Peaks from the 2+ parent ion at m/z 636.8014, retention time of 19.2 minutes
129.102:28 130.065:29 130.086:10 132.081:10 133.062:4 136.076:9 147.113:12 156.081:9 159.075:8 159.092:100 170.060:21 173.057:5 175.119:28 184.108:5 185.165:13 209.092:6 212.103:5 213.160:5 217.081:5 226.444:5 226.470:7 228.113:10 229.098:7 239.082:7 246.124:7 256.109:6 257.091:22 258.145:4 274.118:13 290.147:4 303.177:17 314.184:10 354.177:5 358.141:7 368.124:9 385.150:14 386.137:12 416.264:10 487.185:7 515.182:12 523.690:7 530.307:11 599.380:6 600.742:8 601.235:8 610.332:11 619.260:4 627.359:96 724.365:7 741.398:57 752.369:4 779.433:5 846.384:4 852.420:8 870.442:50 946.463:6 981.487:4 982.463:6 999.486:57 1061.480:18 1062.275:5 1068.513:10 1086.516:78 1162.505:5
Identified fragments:
159.09 immonium W
175.12 y1
184.11 int(NP-CO)
212.10 int(NP)
217.08 int(SE)
246.12 a2
256.11 b2-H2O
274.12 b2
303.18 y2
314.18 y5^2+
385.15 b3-H2O
416.26 y3
530.31 y4
610.33 y5-NH3
627.36 y5
741.40 y6
870.44 y7
982.46 y8-NH3
999.49 y8
1068.51 y9-H2O
1086.52 y9
Putative peptide: WSEENPNLQR
Reliability: very strong, 99%
Monoisotopic mass: 1271.5895 Da | Mass error: -1.0 ppm | Share of listed intensity explained: 61% | Bonds covered: 9 of 9

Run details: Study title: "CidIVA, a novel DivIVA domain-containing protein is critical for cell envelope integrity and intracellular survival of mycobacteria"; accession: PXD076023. Conditions of this sample: organism: Mycobacterium smegmatis; material: cell lysate immunoprecipitate; treatment: anti-FLAG pull-down; time: 12 h growth. The digestion used trypsin. Fragmentation was carried out by HCD, with orbitrap as the instrument.